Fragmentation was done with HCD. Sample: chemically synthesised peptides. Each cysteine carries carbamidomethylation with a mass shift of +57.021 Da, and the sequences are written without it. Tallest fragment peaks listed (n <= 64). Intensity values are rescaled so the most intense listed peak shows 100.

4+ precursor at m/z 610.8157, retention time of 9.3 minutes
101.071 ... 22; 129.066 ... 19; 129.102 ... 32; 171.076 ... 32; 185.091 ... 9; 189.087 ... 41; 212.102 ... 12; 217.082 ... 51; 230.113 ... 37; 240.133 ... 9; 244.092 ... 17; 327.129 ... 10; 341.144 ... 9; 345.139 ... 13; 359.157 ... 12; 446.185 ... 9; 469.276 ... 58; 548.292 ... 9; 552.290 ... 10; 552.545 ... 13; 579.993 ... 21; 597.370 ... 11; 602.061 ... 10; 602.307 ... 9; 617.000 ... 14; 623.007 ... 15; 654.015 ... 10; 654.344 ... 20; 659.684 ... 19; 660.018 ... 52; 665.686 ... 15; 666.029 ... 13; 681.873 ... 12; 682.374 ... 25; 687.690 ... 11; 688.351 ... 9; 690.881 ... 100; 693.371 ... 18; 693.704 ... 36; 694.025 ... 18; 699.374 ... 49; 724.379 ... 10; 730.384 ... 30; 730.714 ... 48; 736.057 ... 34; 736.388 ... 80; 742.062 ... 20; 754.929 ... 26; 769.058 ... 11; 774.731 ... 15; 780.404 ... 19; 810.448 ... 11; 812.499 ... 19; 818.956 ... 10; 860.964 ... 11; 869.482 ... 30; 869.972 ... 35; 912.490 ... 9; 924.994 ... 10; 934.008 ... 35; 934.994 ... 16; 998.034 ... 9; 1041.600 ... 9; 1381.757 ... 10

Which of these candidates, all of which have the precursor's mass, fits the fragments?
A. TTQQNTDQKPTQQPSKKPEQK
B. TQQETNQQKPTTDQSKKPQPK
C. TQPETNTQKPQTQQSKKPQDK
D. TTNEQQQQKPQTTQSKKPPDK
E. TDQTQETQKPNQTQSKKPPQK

Best fit: E
A count of matched b and y ions gives 1 for A, 6 for B, 2 for C, 7 for D and 19 for E.

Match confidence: high
Fragment ions:
ion	m/z
immonium Q	101.071
y1-H2O	129.102
a2	189.087
internal-PN	212.102
b2	217.082
internal-QT	230.113
internal-DQ	244.092
b3-H2O	327.129
internal-TQE-H2O	341.144
b3	345.139
internal-TQE	359.157
b4	446.185
y4	469.276
y15^3	579.993
y5	597.370
y16^3	623.007
y17^3	665.686
y12-H2O^2	681.873
y12-NH3^2	682.374
y12^2	690.881
y18^3	699.374
y19^3	742.062
y13^2	754.929
y20^3	780.404
y14-NH3^2	810.448
y7	812.499
y14^2	818.956
y15-NH3^2	860.964
y15^2	869.482
y16-H2O^2	924.994
y16^2	934.008
y17^2	998.034
y9	1041.600